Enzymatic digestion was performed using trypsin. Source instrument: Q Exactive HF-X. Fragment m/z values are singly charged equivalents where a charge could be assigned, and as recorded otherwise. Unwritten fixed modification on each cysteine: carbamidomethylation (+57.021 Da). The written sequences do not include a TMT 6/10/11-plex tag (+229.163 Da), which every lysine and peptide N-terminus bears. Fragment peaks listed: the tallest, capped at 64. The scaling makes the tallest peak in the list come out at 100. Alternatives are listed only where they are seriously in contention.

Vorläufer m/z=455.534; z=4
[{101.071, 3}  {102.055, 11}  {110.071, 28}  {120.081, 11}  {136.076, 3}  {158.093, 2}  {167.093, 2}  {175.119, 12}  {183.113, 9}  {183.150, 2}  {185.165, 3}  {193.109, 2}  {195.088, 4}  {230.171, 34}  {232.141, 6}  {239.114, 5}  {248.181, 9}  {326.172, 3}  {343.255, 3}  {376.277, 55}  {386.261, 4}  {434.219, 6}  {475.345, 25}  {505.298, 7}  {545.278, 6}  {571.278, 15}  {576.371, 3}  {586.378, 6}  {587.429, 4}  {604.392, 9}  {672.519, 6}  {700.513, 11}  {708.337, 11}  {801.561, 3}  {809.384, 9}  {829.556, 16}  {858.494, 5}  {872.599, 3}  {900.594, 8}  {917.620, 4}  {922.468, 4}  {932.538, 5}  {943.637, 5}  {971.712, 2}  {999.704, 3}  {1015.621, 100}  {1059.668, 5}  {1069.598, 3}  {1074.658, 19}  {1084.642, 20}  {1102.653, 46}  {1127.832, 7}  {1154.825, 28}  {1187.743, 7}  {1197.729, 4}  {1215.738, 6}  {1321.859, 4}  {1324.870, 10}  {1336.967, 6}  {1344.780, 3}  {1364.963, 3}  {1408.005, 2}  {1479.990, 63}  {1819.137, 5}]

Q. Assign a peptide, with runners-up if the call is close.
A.
#1 KLEADSLEVK (very high, 99%)

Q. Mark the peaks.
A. 102.055 E immonium, 230.171 intact tag, 376.277 y1, 475.345 y2, 586.378 y3-H2O, 587.429 b1, 604.392 y3, 672.519 a2, 700.513 b2, 801.561 a3, 829.556 b3, 872.599 a4, 900.594 b4, 1015.621 b5, 1074.658 a6, 1084.642 b6-H2O, 1102.653 b6, 1187.743 a7, 1197.729 b7-H2O, 1215.738 b7, 1344.780 b8

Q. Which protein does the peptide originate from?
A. Early endosome antigen 1 (EEA1, Q15075), residues 734 to 743.

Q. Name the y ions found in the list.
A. y1, y2 and y3.

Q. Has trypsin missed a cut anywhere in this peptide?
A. Uncut after K1; total 1.

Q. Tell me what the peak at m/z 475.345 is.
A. m/z 475.345 is assigned as y2, that is, the last 2 residues (VK), charge 1+.